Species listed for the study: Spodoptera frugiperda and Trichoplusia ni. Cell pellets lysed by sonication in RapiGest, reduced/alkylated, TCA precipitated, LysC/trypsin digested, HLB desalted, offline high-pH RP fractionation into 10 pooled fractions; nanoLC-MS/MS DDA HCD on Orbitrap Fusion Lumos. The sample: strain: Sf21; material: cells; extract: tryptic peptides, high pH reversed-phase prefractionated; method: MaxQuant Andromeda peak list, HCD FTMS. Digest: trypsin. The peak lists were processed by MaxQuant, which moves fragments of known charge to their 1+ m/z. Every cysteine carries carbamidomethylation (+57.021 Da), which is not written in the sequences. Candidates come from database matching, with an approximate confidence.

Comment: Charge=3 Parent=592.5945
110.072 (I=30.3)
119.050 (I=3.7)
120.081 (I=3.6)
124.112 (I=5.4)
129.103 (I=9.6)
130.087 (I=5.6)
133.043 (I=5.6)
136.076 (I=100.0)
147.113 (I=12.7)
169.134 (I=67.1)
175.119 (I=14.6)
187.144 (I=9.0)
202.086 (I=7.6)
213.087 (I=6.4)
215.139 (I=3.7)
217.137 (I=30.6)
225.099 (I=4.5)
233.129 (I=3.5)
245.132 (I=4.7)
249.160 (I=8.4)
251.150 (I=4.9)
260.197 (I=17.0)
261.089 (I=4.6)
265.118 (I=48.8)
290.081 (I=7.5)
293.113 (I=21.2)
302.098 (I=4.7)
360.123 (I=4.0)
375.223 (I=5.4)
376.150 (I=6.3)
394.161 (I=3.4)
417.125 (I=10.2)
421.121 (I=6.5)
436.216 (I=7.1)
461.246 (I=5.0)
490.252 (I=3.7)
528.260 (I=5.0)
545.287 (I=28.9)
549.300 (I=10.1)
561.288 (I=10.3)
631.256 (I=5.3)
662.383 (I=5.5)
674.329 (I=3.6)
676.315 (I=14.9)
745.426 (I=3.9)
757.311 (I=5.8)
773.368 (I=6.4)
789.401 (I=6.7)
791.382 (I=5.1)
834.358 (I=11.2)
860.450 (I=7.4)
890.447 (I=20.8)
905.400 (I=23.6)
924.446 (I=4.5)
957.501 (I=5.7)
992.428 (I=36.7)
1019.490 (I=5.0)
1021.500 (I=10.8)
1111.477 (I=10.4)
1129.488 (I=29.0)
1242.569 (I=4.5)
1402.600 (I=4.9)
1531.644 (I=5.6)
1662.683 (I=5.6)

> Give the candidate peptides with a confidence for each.
- LMECLHSACEPCIR - 99%

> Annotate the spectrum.
- y1, 175.119
- y4, 545.287
- y5, 674.329
- y6, 834.358
- y7, 905.400
- y8, 992.428
- y9, 1129.488
- y10, 1242.569
- y11, 1402.600
- y12, 1531.644
- y13, 1662.683
- b2, 245.132
- y4-17, 528.260
- y9-18, 1111.477
- a2, 217.137
- int(MEC), 421.121
- immonium H, 110.072
- immonium C(cam), 133.043

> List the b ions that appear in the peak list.
b2.

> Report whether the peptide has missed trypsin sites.
None.

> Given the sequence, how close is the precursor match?
The error is -0.4 ppm, given a calculated m/z of 592.5947.